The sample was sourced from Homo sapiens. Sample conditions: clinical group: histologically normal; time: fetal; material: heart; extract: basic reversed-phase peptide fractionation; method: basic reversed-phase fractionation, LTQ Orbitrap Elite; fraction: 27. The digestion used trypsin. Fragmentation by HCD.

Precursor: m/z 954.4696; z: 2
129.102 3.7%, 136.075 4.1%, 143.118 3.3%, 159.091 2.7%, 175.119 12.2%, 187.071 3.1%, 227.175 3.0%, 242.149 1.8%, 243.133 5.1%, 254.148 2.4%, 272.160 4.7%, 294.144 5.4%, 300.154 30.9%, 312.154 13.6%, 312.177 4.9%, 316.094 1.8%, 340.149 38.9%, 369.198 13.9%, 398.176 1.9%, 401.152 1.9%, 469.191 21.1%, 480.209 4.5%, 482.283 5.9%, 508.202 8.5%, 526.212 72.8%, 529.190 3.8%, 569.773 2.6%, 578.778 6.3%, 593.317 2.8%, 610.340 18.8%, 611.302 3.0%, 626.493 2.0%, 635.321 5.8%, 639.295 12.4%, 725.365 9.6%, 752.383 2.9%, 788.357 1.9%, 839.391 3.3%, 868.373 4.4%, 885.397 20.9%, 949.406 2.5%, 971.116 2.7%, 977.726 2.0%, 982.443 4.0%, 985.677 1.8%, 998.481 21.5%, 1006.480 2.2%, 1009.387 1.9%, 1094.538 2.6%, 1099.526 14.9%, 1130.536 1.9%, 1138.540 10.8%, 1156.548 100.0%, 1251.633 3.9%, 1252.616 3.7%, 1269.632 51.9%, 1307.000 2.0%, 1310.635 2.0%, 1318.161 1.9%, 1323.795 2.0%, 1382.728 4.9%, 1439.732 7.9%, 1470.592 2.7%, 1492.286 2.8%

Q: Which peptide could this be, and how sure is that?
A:
  (-17.03)-QDLEGLIGTLC(+57.02)DQIGHR, 0.99

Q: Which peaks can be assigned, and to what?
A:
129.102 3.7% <?>, 136.075 4.1% <?>, 143.118 3.3% <?>, 159.091 2.7% <?>, 175.119 12.2% <y(1)>, 187.071 3.1% <internal EG>, 227.175 3.0% <internal LI>, 242.149 1.8% <internal QI>, 243.133 5.1% <internal LE>, 254.148 2.4% <internal IGT-18>, 272.160 4.7% <internal IGT>, 294.144 5.4% <?>, 300.154 30.9% <internal LEG>, 312.154 13.6% <a(3)>, 312.177 4.9% <y(2)>, 316.094 1.8% <?>, 340.149 38.9% <b(3)>, 369.198 13.9% <y(3)>, 398.176 1.9% <?>, 401.152 1.9% <?>, 469.191 21.1% <b(4)>, 480.209 4.5% <?>, 482.283 5.9% <y(4)>, 508.202 8.5% <b(5)-18>, 526.212 72.8% <b(5)>, 529.190 3.8% <?>, 569.773 2.6% <y(10)-18^2>, 578.778 6.3% <y(10)^2>, 593.317 2.8% <y(5)-17>, 610.340 18.8% <y(5)>, 611.302 3.0% <a(6)>, 626.493 2.0% <?>, 635.321 5.8% <y(11)^2>, 639.295 12.4% <b(6)>, 725.365 9.6% <y(6)>, 752.383 2.9% <b(7)>, 788.357 1.9% <?>, 839.391 3.3% <?>, 868.373 4.4% <y(7)-17>, 885.397 20.9% <y(7)>, 949.406 2.5% <?>, 971.116 2.7% <?>, 977.726 2.0% <?>, 982.443 4.0% <?>, 985.677 1.8% <?>, 998.481 21.5% <y(8)>, 1006.480 2.2% <?>, 1009.387 1.9% <?>, 1094.538 2.6% <?>, 1099.526 14.9% <y(9)>, 1130.536 1.9% <?>, 1138.540 10.8% <y(10)-18>, 1156.548 100.0% <y(10)>, 1251.633 3.9% <y(11)-18>, 1252.616 3.7% <y(11)-17>, 1269.632 51.9% <y(11)>, 1307.000 2.0% <?>, 1310.635 2.0% <?>, 1318.161 1.9% <?>, 1323.795 2.0% <?>, 1382.728 4.9% <y(12)>, 1439.732 7.9% <y(13)>, 1470.592 2.7% <?>, 1492.286 2.8% <?>

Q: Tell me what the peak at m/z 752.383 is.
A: Peak at m/z 752.383, assigned b(7): the first 7 residues (QDLEGLI), charge 1+.

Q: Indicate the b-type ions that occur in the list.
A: b3, b4, b5, b6 and b7.